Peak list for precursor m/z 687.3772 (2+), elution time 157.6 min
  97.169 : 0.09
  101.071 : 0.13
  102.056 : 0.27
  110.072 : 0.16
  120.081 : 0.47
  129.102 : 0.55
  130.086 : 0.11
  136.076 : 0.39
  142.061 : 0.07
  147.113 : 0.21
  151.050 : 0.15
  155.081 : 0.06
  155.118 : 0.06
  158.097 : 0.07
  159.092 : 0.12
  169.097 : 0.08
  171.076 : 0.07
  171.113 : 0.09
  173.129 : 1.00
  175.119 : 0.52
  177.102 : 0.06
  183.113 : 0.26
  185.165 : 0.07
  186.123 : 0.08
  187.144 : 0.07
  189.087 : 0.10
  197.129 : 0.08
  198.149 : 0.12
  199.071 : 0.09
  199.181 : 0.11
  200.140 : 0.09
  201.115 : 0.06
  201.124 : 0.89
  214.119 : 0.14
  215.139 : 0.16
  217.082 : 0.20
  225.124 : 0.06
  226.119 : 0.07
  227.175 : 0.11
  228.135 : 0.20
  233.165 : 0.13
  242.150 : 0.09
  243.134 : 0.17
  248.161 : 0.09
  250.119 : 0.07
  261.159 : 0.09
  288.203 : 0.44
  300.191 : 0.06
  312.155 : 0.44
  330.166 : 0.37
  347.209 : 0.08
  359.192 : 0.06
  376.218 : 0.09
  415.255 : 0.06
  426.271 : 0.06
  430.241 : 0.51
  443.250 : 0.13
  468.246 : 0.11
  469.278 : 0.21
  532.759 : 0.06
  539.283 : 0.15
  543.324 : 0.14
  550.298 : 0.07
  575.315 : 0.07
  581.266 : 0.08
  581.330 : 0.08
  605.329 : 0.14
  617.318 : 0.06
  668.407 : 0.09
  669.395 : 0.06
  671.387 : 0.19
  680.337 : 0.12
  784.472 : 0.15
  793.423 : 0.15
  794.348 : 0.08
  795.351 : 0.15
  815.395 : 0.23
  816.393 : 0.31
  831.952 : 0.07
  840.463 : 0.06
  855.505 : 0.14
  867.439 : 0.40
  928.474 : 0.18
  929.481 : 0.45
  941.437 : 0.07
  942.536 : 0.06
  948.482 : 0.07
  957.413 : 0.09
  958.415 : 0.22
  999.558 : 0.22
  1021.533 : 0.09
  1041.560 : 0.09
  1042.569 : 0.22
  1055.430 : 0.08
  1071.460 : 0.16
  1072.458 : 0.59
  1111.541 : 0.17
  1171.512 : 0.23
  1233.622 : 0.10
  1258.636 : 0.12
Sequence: LGGFGSAIQLPGTR
Certainty: firm, 99%
Also possible: none close
PTMs: none
Theoretical neutral mass: 1372.7463 Da
Error: -4.7 ppm
Cleavages seen: 10 of 13
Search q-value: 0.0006
Source protein: Peripheral plasma membrane protein CASK (CASK, Q24210)
Organism: Drosophila melanogaster
Interpreted peaks: 175.119 [y1] | 430.241 [y4] | 543.324 [y5] | 671.387 [y6] | 784.472 [y7] | 855.505 [y8] | 942.536 [y9] | 999.558 [y10] | 171.113 [b2] | 228.135 [b3] | 200.140 [a3] | 101.071 [imm. Q] | 120.081 [imm. F]
Another precursor seems to contribute: SLVNYC(nem)YDLR, 2+, precursor 685.82. Ions: 201.124 [b2] | 288.203 [y2] | 300.191 [b3] | 794.348 [y5] | 957.413 [y6] | 1071.460 [y7]

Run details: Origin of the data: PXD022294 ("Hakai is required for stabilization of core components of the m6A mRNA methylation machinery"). The sample material stems from Drosophila melanogaster. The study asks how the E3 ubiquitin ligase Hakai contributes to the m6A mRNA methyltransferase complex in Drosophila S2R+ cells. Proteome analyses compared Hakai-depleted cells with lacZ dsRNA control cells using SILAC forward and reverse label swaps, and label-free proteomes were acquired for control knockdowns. Sample details: strain: S2R+; material: cells; genotype: control knockdown (lacZ dsRNA). enzyme=trypsin. Recorded with HCD fragmentation (instrument: Q Exactive Plus).